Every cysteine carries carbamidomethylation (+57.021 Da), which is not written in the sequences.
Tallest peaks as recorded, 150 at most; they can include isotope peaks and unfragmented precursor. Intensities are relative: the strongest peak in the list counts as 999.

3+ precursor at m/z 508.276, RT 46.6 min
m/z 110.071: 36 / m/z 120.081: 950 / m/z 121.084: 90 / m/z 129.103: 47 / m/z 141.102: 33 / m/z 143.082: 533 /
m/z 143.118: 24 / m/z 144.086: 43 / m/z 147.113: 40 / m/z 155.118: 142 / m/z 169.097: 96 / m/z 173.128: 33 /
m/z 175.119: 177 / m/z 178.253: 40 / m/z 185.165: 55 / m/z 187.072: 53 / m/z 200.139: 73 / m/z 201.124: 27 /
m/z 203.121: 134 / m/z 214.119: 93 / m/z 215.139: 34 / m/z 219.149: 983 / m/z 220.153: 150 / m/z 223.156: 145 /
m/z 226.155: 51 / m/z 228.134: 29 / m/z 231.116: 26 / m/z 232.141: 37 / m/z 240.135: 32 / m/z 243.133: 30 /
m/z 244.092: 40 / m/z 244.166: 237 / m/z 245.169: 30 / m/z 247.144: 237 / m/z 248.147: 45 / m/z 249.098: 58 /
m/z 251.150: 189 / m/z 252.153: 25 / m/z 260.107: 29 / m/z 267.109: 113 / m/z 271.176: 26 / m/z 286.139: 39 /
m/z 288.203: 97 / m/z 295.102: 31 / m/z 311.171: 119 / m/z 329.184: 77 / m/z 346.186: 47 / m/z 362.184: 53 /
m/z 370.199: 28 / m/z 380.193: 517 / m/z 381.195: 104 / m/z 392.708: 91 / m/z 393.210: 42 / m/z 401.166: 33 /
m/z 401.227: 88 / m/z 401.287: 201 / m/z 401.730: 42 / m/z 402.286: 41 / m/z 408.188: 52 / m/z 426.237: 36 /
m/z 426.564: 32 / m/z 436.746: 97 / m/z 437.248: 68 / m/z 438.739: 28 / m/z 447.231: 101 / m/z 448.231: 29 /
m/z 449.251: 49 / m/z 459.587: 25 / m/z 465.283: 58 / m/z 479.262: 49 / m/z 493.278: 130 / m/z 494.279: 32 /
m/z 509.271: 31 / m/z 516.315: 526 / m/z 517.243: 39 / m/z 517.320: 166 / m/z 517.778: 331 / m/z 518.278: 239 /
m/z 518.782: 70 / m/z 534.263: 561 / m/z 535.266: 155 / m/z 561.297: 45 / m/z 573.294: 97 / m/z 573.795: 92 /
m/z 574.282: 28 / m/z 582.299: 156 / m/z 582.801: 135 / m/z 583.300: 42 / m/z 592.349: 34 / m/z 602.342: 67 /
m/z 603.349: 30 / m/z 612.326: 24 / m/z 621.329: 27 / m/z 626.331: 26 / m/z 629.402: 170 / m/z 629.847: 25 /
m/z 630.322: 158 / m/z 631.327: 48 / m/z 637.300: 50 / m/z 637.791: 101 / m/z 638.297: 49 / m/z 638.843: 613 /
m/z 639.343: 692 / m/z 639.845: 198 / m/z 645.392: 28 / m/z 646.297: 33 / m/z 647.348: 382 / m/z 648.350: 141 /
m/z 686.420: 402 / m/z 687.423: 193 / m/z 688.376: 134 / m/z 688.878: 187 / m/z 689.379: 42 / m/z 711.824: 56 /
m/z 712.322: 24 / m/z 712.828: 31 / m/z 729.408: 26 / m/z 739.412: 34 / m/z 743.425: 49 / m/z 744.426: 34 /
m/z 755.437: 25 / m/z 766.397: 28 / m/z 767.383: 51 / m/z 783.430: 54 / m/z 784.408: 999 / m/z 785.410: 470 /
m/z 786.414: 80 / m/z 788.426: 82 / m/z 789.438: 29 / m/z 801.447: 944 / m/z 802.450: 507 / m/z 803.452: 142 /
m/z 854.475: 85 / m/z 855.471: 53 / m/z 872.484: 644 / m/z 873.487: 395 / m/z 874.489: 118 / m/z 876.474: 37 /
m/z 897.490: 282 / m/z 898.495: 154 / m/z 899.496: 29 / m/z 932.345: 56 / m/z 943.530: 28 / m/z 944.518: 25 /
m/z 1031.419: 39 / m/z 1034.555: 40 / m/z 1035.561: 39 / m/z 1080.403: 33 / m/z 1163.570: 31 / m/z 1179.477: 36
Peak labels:
H immonium: 110.071
F immonium: 120.081
F immonium isotope: 121.084
int IS-CO: 173.128
y1: 175.119
int IS: 201.124
int LE-CO: 215.139
a2: 219.149
a2 isotope: 220.153
int HI-CO: 223.156
int LE: 243.133
b2: 247.144
b2 isotope: 248.147
int EH-H2O: 249.098
int HI: 251.150
int HI isotope: 252.153
int EH: 267.109
y3: 346.186
int LEH-H2O: 362.184
int LEH: 380.193
int LEH isotope: 381.195
y7++: 392.708
y7++ isotope: 393.210
b7++: 438.739
y4: 447.231
y4 isotope: 448.231
y8++: 449.251
int VLEH: 479.262
int LEHI: 493.278
int LEHI isotope: 494.279
y9++: 517.778
y9++ isotope: 518.278
y9++ 2nd isotope: 518.782
y5: 534.263
y5 isotope: 535.266
y10-H2O++: 573.294
y10-H2O++ isotope: 573.795
y10++: 582.299
y10++ isotope: 582.801
y10++ 2nd isotope: 583.300
b5: 626.331
y6-NH3: 630.322
y6-NH3 isotope: 631.327
y11++: 638.843
y11++ isotope: 639.343
y11++ 2nd isotope: 639.845
y6: 647.348
y6 isotope: 648.350
y12++: 688.376
y12++ isotope: 688.878
y12++ 2nd isotope: 689.379
b6: 739.412
y7-H2O: 766.397
y7-NH3: 767.383
y7: 784.408
y7 isotope: 785.410
y7 2nd isotope: 786.414
b7: 876.474
y8: 897.490
y9: 1034.555
y9 isotope: 1035.561
ID: FVLEHIHISTGNR (high)
Mods: none | Molecular formula: C68H107N21O19 | Cleavages seen: 11 of 12 | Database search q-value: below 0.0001
Likely interfering peptide: NPDVAELVR (2+), giving y4 516.315, y6 686.420, y7 801.447, y8 898.495

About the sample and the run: Sample: Moorella thermoacetica ATCC 39073. The sample: strain: ATCC 39073. The digesting enzyme was trypsin. Tandem mass spectra were obtained on Orbitrap Fusion Lumos by means of HCD fragmentation.